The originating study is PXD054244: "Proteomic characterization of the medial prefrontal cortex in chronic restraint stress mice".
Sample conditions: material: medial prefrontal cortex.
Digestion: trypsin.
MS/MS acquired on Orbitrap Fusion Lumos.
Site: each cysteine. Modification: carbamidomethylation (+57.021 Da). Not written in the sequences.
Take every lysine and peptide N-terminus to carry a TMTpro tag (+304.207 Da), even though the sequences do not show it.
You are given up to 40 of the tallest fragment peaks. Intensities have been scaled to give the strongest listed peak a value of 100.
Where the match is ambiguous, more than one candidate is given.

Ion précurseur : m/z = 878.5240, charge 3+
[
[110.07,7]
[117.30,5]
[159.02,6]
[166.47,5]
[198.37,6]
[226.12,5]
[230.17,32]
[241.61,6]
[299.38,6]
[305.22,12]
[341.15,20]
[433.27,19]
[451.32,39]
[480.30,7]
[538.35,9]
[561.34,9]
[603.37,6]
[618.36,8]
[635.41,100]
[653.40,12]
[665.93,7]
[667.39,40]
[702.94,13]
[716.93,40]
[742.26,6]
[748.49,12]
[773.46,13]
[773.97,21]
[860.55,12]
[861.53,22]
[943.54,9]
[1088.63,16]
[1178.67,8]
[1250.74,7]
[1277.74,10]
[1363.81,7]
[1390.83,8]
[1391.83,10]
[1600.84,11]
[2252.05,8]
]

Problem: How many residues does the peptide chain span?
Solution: 16 residues in total.

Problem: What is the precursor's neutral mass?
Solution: The expression (m/z − 1.00728) × 3 evaluates to 2632.550 Da.

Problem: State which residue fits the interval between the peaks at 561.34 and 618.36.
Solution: Observed 57.02, residue mass 57.02, matched to glycine (G).

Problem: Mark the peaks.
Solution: {"y3": 635.41, "b7++": 667.39, "b8++": 716.93, "y1": 451.32, "b9++ isotope": 773.97, "internal PQD": 341.15, "b1": 433.27, "y7": 1088.63, "b9++": 773.46, "y4": 748.49, "cleaved tag": 305.22, "b12++": 943.54, "y2": 538.35, "b2": 561.34, "b3": 618.36, "internal PQ": 226.12}

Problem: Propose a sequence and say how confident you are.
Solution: QQGPGKEVIPQDIPSK (99%)

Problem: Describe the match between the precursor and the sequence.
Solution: Compared with the calculated m/z (878.5196), the error amounts to +5.0 ppm.